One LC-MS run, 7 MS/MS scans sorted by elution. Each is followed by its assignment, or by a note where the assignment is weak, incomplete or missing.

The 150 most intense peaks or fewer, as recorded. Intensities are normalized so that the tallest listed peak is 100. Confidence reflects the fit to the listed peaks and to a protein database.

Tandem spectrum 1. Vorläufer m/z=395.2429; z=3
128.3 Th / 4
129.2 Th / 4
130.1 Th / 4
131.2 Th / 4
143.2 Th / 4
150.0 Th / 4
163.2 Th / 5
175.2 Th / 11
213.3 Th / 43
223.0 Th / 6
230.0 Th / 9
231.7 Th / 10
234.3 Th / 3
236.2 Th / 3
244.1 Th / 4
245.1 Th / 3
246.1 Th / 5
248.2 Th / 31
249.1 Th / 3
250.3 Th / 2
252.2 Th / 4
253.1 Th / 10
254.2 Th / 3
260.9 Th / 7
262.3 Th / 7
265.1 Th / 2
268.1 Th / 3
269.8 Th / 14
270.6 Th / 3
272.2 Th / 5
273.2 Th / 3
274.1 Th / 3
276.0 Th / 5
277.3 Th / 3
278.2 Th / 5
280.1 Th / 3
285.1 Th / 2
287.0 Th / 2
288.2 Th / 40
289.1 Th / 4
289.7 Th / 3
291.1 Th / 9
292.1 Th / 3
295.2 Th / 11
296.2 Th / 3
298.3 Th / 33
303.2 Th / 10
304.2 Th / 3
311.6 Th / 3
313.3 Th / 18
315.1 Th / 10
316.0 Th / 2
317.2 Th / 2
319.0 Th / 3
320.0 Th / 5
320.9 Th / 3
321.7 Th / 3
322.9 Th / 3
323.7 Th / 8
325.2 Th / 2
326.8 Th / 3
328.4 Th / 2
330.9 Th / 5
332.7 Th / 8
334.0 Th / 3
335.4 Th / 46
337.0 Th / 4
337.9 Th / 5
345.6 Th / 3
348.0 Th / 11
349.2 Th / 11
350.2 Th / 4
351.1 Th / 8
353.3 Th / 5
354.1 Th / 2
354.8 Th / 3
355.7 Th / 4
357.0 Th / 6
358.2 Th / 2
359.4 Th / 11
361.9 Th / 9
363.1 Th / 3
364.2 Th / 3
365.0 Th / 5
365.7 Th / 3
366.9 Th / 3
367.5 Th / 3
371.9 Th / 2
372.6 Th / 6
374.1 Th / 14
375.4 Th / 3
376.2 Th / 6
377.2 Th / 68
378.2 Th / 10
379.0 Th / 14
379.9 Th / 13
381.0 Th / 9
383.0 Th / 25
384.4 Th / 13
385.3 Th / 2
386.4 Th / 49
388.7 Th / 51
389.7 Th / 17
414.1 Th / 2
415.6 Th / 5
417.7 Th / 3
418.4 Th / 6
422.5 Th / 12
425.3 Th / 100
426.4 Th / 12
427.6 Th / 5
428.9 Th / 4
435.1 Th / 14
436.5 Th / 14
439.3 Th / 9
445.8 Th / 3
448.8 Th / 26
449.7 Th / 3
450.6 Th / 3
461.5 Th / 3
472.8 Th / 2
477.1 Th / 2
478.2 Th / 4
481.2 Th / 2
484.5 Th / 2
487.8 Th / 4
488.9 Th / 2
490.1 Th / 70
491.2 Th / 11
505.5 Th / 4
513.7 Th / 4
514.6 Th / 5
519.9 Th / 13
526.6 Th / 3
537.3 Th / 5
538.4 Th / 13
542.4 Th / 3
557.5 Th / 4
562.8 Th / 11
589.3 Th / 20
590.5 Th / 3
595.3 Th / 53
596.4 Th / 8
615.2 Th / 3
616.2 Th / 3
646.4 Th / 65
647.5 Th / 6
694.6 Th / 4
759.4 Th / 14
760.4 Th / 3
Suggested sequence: [TMT6plex]-PYVGIHLR [almost certain]
Precursor error: -0.6 ppm
Ion assignments: {"175.2": "y1", "288.2": "y2", "425.3": "y3", "213.3": "y3^2", "538.4": "y4", "269.8": "y4^2", "595.3": "y5", "298.3": "y5^2", "348.0": "y6^2", "490.1": "b2", "589.3": "b3", "646.4": "b4", "323.7": "b4^2", "759.4": "b5", "448.8": "b6^2", "426.4": "y3 iso1", "491.2": "b2 iso1", "590.5": "b3 iso1", "596.4": "y5 iso1", "647.5": "b4 iso1", "760.4": "b5 iso1"}

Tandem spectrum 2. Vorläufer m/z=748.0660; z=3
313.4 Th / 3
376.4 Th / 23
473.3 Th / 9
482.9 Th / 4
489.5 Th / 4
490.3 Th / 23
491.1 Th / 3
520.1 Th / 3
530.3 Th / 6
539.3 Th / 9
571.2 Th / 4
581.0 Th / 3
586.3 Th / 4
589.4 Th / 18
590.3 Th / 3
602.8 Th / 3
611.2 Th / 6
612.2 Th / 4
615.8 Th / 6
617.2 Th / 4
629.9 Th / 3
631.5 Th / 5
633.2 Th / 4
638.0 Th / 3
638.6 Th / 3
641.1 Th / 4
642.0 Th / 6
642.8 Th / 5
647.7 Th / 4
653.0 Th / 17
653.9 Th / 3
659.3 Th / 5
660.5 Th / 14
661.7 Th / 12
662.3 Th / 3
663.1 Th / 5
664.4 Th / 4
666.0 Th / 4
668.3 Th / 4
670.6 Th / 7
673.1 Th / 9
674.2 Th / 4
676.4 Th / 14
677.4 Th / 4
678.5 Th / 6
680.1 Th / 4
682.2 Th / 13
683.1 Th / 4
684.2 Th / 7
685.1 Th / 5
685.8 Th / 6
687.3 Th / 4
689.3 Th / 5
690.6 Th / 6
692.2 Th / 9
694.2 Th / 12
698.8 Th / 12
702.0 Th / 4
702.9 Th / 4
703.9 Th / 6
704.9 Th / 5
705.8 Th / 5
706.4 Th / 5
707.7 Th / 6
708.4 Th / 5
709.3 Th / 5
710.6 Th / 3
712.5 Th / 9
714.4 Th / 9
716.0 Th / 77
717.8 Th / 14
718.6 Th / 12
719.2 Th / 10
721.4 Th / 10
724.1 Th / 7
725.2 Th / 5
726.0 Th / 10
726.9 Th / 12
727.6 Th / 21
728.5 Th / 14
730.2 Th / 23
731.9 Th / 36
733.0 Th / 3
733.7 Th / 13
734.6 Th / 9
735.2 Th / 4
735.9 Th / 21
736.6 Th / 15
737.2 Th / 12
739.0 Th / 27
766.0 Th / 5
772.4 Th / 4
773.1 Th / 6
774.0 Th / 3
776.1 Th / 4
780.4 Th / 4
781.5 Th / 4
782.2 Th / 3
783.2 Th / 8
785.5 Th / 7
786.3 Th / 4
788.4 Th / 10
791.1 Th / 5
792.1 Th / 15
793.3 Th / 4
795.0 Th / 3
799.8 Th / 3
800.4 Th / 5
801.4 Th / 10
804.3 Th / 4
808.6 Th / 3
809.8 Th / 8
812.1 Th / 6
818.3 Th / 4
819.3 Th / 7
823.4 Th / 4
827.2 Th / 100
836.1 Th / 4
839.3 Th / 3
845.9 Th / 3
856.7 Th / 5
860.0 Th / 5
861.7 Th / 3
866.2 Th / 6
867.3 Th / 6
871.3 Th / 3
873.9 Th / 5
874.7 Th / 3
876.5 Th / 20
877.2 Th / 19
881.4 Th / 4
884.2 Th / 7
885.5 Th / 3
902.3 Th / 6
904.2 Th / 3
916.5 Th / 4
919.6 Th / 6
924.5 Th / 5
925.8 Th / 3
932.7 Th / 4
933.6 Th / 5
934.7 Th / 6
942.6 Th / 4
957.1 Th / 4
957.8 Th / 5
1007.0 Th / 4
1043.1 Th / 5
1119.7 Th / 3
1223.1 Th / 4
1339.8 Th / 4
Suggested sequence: [TMT6plex]-MAGAMSTTAK[Acetyl]TMQAVNK[TMT6plex] via the M+1 peak [almost certain]
Ion assignments: {"376.4": "y1", "490.3": "y2", "589.4": "y3", "660.5": "y4", "788.4": "y5", "919.6": "y6", "682.2": "y10^2", "877.2": "y14^2", "727.6": "b12^2", "827.2": "b14^2", "876.5": "b15^2", "473.3": "y2-17", "653.0": "b11-18^2", "718.6": "b12-18^2", "590.3": "y3 iso1"}

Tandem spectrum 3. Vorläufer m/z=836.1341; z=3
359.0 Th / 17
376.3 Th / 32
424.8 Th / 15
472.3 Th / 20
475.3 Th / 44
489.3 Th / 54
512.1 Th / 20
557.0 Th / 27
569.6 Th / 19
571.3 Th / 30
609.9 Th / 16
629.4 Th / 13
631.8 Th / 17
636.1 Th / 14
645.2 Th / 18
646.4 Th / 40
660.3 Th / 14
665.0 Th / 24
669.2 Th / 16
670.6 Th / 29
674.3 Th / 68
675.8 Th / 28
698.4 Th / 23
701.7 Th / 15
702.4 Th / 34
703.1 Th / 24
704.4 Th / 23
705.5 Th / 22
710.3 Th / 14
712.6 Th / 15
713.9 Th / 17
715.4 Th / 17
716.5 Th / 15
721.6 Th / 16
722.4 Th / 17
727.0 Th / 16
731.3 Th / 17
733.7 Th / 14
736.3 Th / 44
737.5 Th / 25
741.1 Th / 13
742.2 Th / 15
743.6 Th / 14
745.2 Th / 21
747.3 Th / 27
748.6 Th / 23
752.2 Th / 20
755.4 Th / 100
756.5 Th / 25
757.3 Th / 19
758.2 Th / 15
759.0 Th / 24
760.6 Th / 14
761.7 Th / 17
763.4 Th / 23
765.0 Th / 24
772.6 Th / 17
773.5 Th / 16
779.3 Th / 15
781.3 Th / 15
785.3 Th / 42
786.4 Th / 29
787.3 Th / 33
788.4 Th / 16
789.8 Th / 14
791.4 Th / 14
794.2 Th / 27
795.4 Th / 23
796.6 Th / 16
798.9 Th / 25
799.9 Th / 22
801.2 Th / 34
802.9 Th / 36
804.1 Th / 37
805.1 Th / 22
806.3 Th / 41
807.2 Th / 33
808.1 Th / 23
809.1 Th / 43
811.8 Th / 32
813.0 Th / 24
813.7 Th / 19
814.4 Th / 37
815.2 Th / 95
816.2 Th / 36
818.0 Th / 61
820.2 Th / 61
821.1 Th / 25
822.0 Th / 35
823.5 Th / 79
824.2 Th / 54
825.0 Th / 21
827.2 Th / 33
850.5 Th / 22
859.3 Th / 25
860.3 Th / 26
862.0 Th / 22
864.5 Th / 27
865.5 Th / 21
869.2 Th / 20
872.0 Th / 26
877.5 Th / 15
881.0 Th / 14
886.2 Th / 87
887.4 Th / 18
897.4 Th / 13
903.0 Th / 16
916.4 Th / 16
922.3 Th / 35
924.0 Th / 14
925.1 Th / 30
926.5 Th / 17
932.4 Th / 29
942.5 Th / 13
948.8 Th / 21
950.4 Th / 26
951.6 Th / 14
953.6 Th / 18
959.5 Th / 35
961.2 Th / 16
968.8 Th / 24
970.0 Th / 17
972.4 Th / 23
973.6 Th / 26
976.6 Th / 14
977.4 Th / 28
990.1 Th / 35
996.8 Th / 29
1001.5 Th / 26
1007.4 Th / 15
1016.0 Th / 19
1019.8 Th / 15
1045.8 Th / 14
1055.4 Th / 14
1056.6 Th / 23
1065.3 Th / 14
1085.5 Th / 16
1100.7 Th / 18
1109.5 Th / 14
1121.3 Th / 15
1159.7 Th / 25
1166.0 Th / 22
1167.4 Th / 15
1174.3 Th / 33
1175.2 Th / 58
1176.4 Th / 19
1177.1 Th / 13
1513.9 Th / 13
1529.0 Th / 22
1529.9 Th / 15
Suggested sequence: [TMT6plex]-K[TMT6plex]FNEPGSQYFIFLLSTR via the M+1 peak [about even] or [TMT6plex]-K[TMT6plex]FN[Deamidated]EPGSQYFIFLLSTR [less likely] or [TMT6plex]-K[TMT6plex]FNEPGSQ[Deamidated]YFIFLLSTR [less likely]
A deamidated peptide is hard to tell from a heavier isotope of the unmodified one.
Ion assignments under the best match: {"736.3": "y6", "1159.7": "y9", "765.0": "y13^2", "489.3": "b4^2", "674.3": "b8^2", "755.4": "b9^2", "1056.6": "b5-18", "959.5": "b12^2 or b4-18", "737.5": "y6 iso1"}

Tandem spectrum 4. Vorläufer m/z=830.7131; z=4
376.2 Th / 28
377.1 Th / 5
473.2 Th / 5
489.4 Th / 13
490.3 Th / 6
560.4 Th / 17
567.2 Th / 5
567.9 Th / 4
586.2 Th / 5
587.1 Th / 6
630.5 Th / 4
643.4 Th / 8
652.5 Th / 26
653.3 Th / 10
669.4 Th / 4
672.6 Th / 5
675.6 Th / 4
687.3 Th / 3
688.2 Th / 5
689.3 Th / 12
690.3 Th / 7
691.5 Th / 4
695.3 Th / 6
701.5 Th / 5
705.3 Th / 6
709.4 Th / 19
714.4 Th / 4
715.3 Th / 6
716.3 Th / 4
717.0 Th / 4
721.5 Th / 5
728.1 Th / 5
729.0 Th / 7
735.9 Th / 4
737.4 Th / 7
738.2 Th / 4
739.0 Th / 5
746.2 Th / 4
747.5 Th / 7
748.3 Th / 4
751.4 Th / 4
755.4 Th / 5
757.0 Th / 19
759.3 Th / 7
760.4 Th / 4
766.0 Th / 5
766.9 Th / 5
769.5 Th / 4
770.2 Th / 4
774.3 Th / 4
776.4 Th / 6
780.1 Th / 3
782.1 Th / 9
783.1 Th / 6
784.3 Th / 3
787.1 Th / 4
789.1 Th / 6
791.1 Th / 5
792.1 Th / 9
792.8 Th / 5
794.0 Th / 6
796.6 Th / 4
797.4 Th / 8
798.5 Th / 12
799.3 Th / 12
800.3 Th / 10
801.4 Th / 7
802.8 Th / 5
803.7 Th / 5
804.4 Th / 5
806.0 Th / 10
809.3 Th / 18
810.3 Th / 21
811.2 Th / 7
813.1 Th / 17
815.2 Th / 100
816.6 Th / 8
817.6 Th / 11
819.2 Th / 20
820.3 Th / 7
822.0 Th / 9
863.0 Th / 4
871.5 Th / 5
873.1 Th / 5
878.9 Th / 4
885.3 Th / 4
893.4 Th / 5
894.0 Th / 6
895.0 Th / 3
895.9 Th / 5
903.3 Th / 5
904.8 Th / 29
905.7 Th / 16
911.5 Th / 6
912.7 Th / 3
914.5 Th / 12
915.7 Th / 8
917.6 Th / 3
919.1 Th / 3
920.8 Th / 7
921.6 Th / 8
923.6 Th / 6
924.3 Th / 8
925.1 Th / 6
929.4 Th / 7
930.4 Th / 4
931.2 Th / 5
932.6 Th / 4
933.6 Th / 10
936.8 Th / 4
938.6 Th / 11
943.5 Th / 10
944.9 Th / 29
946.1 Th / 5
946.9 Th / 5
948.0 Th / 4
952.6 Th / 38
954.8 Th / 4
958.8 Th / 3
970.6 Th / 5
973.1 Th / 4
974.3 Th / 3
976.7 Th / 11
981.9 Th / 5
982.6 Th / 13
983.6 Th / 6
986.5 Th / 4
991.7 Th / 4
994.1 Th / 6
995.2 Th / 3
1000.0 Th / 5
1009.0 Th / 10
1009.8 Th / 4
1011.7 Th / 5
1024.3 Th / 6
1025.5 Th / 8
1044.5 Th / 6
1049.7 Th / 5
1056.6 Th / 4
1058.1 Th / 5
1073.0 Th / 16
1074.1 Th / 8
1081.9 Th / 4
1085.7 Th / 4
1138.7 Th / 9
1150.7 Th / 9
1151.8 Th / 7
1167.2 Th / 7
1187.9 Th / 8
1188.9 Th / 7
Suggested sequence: [TMT6plex]-AWVGGVGNYK[Acetyl]LGGNYGPTVLVQQEALK[TMT6plex] via the M+1 peak [highly likely] or [TMT6plex]-AWVGGVGNYK[Acetyl]LGGN[Deamidated]YGPTVLVQQEALK[TMT6plex] [less likely]
A deamidated peptide is hard to tell from a heavier isotope of the unmodified one.
Ion assignments under the best match: {"376.2": "y1", "489.4": "y2", "560.4": "y3", "689.3": "y4", "817.6": "y5", "1044.5": "y7", "1009.0": "y17^2", "822.0": "y20^3", "643.4": "b4", "652.5": "b10^2", "904.8": "b15^2", "377.1": "y1 iso1", "490.3": "y2 iso1"}

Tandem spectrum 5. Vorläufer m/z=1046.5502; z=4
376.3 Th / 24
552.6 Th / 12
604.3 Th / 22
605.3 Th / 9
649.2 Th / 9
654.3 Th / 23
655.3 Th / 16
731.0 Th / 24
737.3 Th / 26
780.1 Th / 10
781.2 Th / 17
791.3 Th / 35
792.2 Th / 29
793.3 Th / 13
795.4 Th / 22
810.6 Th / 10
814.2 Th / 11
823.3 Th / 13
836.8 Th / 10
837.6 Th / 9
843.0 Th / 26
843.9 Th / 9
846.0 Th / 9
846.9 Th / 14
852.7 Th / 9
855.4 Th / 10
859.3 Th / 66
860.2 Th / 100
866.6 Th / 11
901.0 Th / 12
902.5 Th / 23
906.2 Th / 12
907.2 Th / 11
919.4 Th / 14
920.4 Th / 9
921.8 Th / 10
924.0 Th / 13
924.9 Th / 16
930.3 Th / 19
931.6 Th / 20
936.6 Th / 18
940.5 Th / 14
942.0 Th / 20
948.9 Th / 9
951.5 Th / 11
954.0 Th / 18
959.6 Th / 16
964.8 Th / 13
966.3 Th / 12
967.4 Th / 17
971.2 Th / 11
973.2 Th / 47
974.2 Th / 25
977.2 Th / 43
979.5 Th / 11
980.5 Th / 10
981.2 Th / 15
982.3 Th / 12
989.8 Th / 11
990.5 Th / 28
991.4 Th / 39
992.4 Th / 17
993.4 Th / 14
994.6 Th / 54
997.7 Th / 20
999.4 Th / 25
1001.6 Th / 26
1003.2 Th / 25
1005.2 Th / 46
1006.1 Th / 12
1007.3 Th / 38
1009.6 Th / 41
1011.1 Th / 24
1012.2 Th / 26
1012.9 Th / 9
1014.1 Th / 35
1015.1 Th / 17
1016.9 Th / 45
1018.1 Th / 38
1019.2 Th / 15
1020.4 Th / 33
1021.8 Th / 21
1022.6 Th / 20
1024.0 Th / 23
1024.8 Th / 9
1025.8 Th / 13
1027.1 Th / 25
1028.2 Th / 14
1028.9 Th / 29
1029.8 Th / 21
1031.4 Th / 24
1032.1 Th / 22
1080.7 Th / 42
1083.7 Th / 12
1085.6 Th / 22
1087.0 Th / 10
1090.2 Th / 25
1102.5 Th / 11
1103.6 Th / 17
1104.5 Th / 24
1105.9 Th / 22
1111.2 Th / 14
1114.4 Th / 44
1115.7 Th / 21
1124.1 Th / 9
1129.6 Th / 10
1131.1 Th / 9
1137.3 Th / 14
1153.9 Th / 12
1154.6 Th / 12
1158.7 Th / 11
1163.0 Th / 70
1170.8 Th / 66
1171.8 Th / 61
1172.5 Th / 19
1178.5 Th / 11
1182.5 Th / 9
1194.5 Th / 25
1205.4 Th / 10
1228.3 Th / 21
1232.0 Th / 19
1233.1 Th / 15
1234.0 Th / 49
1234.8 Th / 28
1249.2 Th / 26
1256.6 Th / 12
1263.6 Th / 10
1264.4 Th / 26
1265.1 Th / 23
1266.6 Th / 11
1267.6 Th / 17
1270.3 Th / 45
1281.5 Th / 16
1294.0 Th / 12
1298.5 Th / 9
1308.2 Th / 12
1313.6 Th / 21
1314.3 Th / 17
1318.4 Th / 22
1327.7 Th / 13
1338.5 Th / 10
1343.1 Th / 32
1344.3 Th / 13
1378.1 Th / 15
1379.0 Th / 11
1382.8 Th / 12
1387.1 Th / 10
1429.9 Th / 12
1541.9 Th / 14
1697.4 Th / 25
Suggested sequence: [TMT6plex]-LFNPN[Deamidated]DDGK[TMT6plex]EEPPTTLLWVQYYLAQHYDK[TMT6plex] [about even] or [TMT6plex]-LFNPNDDGK[TMT6plex]EEPPTTLLWVQYYLAQHYDK[TMT6plex] via the M+1 peak [less likely] or [TMT6plex]-LFN[Deamidated]PNDDGK[TMT6plex]EEPPTTLLWVQYYLAQHYDK[TMT6plex] [less likely]
Ion assignments under the best match: {"376.3": "y1", "654.3": "y3", "791.3": "y4", "919.4": "y5", "990.5": "y6", "1266.6": "y8", "1429.9": "y9", "604.3": "b3", "731.0": "b9^2", "860.2": "b11^2", "1007.3": "b14^2", "1114.4": "b16^2", "1170.8": "b17^2", "1313.6": "b19^2", "1270.3": "b28^3", "1103.6": "y7 or b8", "605.3": "b3 iso1", "920.4": "y5 iso1"}

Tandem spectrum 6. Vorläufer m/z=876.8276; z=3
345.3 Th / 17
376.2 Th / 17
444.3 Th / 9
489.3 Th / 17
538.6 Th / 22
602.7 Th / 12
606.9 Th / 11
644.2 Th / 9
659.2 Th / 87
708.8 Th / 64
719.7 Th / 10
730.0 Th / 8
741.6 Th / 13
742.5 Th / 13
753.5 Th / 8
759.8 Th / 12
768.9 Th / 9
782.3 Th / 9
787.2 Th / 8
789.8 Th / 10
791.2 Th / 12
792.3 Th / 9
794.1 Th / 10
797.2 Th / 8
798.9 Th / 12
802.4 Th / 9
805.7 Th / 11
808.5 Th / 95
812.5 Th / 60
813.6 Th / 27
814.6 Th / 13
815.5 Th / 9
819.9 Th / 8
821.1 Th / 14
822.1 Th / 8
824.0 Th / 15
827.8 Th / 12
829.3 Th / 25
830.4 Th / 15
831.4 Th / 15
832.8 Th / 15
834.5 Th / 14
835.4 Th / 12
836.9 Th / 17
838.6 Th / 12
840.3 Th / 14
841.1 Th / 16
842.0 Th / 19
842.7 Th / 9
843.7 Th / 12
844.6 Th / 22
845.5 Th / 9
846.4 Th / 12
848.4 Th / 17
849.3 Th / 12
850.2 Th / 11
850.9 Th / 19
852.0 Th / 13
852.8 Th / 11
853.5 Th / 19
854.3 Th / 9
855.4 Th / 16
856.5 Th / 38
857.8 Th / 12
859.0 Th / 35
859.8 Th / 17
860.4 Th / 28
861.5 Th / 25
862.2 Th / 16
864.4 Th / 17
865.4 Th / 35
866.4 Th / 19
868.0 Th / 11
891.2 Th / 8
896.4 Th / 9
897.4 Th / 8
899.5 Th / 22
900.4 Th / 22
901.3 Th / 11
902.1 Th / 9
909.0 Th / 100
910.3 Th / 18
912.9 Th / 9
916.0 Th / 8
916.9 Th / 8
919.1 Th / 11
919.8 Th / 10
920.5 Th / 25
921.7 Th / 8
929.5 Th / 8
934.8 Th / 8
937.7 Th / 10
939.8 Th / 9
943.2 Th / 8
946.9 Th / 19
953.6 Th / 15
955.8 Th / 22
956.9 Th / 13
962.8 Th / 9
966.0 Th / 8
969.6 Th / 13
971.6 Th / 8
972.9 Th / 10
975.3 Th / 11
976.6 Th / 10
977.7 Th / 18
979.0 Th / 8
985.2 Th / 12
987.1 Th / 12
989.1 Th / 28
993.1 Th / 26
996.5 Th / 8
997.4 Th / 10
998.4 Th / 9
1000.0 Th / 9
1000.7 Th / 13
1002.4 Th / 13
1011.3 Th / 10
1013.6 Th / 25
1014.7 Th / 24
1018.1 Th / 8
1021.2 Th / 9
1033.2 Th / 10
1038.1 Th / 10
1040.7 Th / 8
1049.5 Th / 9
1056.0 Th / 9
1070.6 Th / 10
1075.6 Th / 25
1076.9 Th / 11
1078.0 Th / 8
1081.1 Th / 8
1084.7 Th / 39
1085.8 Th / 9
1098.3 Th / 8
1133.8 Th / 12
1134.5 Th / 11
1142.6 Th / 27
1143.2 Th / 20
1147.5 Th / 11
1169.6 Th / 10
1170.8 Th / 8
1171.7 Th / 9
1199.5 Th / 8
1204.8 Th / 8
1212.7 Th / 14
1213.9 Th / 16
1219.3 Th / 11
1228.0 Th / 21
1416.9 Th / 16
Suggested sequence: [TMT6plex]-SIDN[Deamidated]GIFVQLVQANSPASLVGLR [more likely than not] or [TMT6plex]-SIDNGIFVQ[Deamidated]LVQANSPASLVGLR [less likely]
The site of the modification is ambiguous.
Ion assignments under the best match: {"345.3": "y3", "444.3": "y4", "812.5": "y8", "899.5": "y9", "1013.6": "y10", "1084.7": "y11", "1212.7": "y12", "606.9": "y12^2", "985.2": "y19^2", "1204.8": "b9", "1416.9": "b11", "708.8": "b11^2", "808.5": "b13^2", "865.4": "b14^2", "909.0": "b15^2", "993.1": "b17^2", "1142.6": "b20^2", "856.5": "b14-18^2", "813.6": "y8 iso1", "1085.8": "y11 iso1"}

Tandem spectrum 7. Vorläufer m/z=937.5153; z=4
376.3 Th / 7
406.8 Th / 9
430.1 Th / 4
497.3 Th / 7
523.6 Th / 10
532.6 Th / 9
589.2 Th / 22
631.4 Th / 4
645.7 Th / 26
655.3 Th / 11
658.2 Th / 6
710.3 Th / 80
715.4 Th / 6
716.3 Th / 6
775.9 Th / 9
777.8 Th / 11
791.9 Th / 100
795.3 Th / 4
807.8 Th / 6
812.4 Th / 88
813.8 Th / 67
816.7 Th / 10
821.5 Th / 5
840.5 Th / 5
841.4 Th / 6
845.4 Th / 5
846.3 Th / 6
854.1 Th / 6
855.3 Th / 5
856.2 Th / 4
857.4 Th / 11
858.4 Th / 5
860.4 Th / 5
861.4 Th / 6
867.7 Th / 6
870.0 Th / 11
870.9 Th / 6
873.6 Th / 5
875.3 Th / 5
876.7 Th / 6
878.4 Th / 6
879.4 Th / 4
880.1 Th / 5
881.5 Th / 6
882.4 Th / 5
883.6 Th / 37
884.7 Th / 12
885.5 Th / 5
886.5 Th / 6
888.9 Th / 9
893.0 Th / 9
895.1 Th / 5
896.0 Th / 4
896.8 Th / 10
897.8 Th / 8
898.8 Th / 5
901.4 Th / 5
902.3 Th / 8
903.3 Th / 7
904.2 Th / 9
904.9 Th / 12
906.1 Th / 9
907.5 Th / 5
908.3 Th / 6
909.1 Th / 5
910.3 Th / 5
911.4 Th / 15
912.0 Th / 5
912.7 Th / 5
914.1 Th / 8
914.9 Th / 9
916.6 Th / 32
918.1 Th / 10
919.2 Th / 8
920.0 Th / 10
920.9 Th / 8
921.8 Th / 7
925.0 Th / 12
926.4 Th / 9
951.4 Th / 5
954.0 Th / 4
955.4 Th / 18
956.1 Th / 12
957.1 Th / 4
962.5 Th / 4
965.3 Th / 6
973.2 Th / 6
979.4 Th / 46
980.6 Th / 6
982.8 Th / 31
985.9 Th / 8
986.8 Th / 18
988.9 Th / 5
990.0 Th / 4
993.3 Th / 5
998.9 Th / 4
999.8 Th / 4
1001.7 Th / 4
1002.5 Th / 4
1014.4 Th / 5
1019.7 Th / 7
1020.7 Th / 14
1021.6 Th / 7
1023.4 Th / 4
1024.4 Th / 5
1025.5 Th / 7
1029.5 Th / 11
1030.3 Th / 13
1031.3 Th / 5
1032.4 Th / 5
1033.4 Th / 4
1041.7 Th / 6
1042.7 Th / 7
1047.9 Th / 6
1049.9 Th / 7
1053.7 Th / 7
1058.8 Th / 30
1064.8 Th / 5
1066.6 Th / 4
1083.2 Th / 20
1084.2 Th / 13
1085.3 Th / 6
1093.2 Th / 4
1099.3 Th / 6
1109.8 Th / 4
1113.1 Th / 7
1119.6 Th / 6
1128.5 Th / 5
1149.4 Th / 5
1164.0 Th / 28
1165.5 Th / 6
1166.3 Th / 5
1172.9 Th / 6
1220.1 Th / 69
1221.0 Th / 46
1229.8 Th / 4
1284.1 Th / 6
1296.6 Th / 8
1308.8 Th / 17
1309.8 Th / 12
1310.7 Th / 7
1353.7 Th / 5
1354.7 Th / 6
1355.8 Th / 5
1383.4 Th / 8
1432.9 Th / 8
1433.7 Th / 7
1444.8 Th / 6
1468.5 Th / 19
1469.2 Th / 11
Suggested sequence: [TMT6plex]-LLHIN[Deamidated]ATALLEYPEYSGPLLPASAVAPGPSALDR [highly likely]
Precursor error: +5.0 ppm
Ion assignments: {"715.4": "y7", "812.4": "y8", "406.8": "y8^2", "883.6": "y9", "982.8": "y10", "1053.7": "y11", "1308.8": "y14", "655.3": "y14^2", "816.7": "y17^2", "888.9": "y19^2", "1083.2": "y22^2", "1064.8": "b8", "710.3": "b11^2", "791.9": "b12^2", "986.8": "b15^2", "1030.3": "b16^2", "1058.8": "b17^2", "1164.0": "b19^2", "1220.1": "b20^2", "1468.5": "b26^2", "884.7": "y9 iso1", "1309.8": "y14 iso1"}

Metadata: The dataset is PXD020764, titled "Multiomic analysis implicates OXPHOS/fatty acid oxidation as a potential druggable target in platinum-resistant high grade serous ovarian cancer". Sample from Homo sapiens. The sample: material: cells; health: high grade serous ovarian cancer; extract: acetyl-lysine peptide enrichment (acetylome); multiplexed conditions: cell line pairs (platinum-sensitive and resistant), carboplatin 8 h, 24 h or vehicle, plus bridge channel. Protein cleavage by trypsin. MS instrument: Orbitrap Fusion | fragmentation: CID. Low-resolution MS/MS; allow 0.5 m/z on fragment masses.